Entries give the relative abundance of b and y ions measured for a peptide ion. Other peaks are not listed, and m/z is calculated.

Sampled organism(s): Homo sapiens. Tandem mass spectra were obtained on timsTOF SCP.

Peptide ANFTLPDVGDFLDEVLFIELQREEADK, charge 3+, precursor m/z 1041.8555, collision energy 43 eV
333.16 325 [b3], 434.20 190 [b4], 547.29 509 [b5], 747.36 521 [y6], 858.44 245 [b8], 859.95 527 [y14 2+],
1183.10 460 [y20 2+], 1289.14 999 [y22 2+], 1290.64 435 [b12], 1345.68 595 [y23 2+]

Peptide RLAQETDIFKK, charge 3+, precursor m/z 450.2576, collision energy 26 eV
270.19 568 [b2], 341.23 770 [b3], 376.22 999 [y6 2+], 469.29 980 [b4], 535.36 412 [y4], 598.33 953 [b5],
650.39 623 [y5], 699.38 697 [b6], 751.43 697 [y6], 814.41 706 [b7], 880.48 82 [y7]

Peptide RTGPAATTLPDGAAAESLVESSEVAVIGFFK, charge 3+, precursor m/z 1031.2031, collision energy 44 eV
294.18 575 [y2], 435.25 860 [b9 2+], 441.25 733 [y3], 483.27 430 [b5], 498.27 733 [y4], 554.30 406 [b6],
569.80 920 [b12 2+], 605.31 823 [b13 2+], 611.36 666 [y5], 640.83 557 [b14 2+], 655.35 472 [b7], 656.84 357 [y12 2+],
676.35 818 [b15 2+], 710.42 303 [y6], 740.87 999 [b16 2+], 756.40 375 [b8], 781.46 520 [y7], 784.39 339 [b17 2+],
840.93 442 [b18 2+], 869.48 515 [b9], 880.53 666 [y8], 890.47 654 [b19 2+], 906.47 623 [y17 2+], 941.99 575 [y18 2+],
954.99 520 [b20 2+], 998.50 381 [b21 2+], 1009.57 291 [y9], 1081.56 309 [b11], 1096.60 224 [y10], 1138.59 230 [b12],
1156.07 454 [b24 2+], 1183.64 466 [y11], 1191.59 751 [b25 2+], 1297.67 394 [b27 2+], 1351.70 291 [b15], 1411.75 369 [y13],
1480.74 303 [b16]

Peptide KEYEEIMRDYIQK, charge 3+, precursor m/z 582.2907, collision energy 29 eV
275.17 845 [y2], 421.21 588 [b3], 551.32 389 [y4], 666.35 338 [y5], 679.29 441 [b5], 679.31 999 [b10 2+],
735.85 727 [b11 2+], 744.36 433 [y11 2+], 799.88 551 [b12 2+], 808.88 580 [y12 2+]

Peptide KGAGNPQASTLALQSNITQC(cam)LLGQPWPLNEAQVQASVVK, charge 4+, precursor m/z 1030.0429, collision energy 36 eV
246.18 345 [y2], 345.25 445 [y3], 503.32 502 [y5], 525.28 173 [b6], 605.33 47 [b13 2+], 631.38 335 [y6],
669.36 492 [b14 2+], 691.89 664 [y13 2+], 712.88 392 [b15 2+], 724.37 345 [b8], 730.45 335 [y7], 769.90 539 [b16 2+],
784.93 340 [y14 2+], 811.41 303 [b9], 826.44 779 [b17 2+], 833.45 999 [y15 2+], 858.50 424 [y8], 876.97 340 [b18 2+],
897.48 732 [y16 2+], 912.45 973 [b10], 925.99 439 [y17 2+], 929.54 199 [y9], 982.53 476 [y18 2+], 1058.58 408 [y10],
1096.57 136 [b12], 1119.09 539 [y20 2+], 1134.09 559 [b22 2+], 1162.60 555 [b23 2+], 1172.63 214 [y11], 1209.66 204 [b13],
1226.63 261 [b24 2+], 1233.64 492 [y22 2+], 1382.76 131 [y13], 1665.90 115 [y15]

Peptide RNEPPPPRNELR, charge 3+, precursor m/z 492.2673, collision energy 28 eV
288.20 952 [y2], 400.19 621 [b3], 417.25 446 [y3], 489.78 783 [y8 2+], 497.25 358 [b4], 531.29 540 [y4],
538.30 817 [y9 2+], 594.30 797 [b5], 650.84 999 [b11 2+], 978.55 398 [y8]

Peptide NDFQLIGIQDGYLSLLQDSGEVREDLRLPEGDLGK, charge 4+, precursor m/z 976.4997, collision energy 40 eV
377.15 897 [b3], 505.20 478 [b4], 549.32 999 [y10 2+], 618.29 777 [b5], 618.31 444 [y6], 731.37 580 [b6],
788.39 563 [b7], 901.48 589 [b8], 1346.17 640 [b24 2+]

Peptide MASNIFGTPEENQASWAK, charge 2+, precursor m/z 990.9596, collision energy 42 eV
404.16 803 [b4], 404.23 486 [y3], 491.26 392 [y4], 517.24 999 [b5], 562.30 747 [y5], 664.31 990 [b6],
721.33 570 [b7], 804.40 794 [y7], 822.38 971 [b8], 933.44 607 [y8], 1159.54 243 [y10], 1260.59 439 [y11],
1317.61 448 [y12], 1419.62 430 [b13], 1464.68 486 [y13], 1577.69 383 [b15]

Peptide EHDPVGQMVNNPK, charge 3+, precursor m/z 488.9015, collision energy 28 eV
358.21 411 [y3], 382.14 666 [b3], 472.25 705 [y4], 479.19 137 [b4], 571.32 758 [y5], 578.26 464 [b5],
635.28 764 [b6], 702.36 999 [y6], 763.34 333 [b7], 894.38 450 [b8]

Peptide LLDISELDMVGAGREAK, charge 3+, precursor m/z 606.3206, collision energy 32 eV
227.18 346 [b2], 342.20 846 [b3], 344.69 857 [y7 2+], 347.19 272 [y3], 394.22 789 [y8 2+], 517.26 573 [y10 2+],
560.32 698 [y5], 573.80 704 [y11 2+], 631.35 437 [y6], 671.36 443 [b6], 681.84 999 [y13 2+], 688.37 539 [y7],
787.44 114 [y8], 795.89 778 [y15 2+], 852.44 187 [y16 2+], 899.47 295 [b8], 918.48 397 [y9], 1033.51 295 [y10]

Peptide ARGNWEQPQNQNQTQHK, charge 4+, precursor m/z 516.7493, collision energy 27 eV
284.17 980 [y2], 357.67 43 [b6 2+], 399.21 658 [b4], 412.23 246 [y3], 421.70 630 [b7 2+], 442.22 999 [y7 2+],
499.24 885 [y8 2+], 563.27 592 [y9 2+], 585.29 649 [b5], 611.80 677 [y10 2+], 641.34 57 [y5], 675.83 365 [y11 2+],
714.33 791 [b6], 755.38 133 [y6], 997.48 246 [y8]